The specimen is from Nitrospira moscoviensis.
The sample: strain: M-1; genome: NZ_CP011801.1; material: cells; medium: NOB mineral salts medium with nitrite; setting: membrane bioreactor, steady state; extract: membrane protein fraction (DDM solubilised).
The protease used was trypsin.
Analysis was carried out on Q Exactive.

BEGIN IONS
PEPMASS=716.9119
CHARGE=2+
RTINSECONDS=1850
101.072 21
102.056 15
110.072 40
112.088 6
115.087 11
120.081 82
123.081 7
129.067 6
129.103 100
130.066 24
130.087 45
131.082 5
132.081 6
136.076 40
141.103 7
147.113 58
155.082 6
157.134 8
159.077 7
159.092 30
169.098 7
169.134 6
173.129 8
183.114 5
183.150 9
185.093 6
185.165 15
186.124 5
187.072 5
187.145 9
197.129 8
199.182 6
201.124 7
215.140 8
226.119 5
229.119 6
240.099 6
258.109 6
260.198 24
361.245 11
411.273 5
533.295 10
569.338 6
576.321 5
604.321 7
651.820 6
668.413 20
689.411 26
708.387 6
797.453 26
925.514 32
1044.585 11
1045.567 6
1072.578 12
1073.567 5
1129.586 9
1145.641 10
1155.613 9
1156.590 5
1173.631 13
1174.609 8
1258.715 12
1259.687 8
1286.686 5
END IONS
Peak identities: y1 +K at 147.11, y2 +L at 260.20, y3 +T at 361.25, b3 +[Formyl]-IIR at 411.27, b5 +TG at 569.34, b6 +V at 668.41, b7 +E at 797.45, b8 +Q at 925.51, b9 +F at 1072.58, b10 +T at 1173.63, y1-H2O at 129.10, y1-NH3 at 130.09, b10-H2O at 1155.61, a9 at 1044.59, a10 at 1145.64, imm(Q) at 101.07, imm(E) at 102.06, imm(R-NH3) at 112.09, imm(F) at 120.08
Putative peptide: [Formyl]-IIRTGVEQFTLK
Conf.: medium, 80%
Other candidates: something unlisted, very low, 20%